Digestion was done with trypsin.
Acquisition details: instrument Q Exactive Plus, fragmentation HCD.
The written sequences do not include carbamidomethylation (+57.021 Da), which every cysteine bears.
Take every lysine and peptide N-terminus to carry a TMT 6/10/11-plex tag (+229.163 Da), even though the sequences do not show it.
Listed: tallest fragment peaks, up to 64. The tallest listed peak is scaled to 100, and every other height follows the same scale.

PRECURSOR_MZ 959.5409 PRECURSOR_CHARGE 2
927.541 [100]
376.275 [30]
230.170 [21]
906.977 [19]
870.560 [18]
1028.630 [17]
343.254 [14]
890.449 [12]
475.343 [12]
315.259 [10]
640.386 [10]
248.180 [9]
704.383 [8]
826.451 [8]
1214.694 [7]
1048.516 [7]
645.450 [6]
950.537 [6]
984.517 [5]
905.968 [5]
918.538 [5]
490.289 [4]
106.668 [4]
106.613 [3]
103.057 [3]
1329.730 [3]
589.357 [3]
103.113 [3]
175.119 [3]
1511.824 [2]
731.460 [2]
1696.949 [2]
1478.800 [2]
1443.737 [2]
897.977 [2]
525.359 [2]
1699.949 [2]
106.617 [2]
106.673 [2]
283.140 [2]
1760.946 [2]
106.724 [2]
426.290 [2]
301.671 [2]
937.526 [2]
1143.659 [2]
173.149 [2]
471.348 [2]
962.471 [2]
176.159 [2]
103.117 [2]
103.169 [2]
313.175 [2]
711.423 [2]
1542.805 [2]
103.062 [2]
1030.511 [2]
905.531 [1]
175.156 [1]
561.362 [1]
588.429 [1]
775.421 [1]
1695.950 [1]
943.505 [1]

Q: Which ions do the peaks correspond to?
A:
376.275,y1
475.343,y2
588.429,y3
645.450,y4
870.560,y6
1028.630,y8
1143.659,y9
1214.694,y10
1329.730,y11
343.254,b1
490.289,b2
589.357,b3
704.383,b4
775.421,b5
890.449,b6
1048.516,b8
1443.737,b12
1542.805,b13
1511.824,y13-CH4SO
426.290,b2-CH4SO
525.359,b3-CH4SO
640.386,b4-CH4SO
711.423,b5-CH4SO
826.451,b6-CH4SO
984.517,b8-CH4SO
1030.511,b8-H2O
1478.800,b13-CH4SO
315.259,a1
561.362,a3
927.541,prec-CH4SO(2+)
950.537,prec-H2O(2+)
283.140,int(PQG)
230.170,tag ion

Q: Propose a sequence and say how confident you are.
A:
1. IM(+15.99)VDADGTPQGIVK [near certain, 99%]

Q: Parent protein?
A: 2,3-bisphosphoglycerate-independent phosphoglycerate mutase (gpmI, A0ABX6NBA1), residues 239 to 252.

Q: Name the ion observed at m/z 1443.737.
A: At m/z 1443.737 the ion is b12, which denotes the first 12 residues (IMVDADGTPQGI), charge 1+.

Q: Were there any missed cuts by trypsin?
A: The peptide contains none.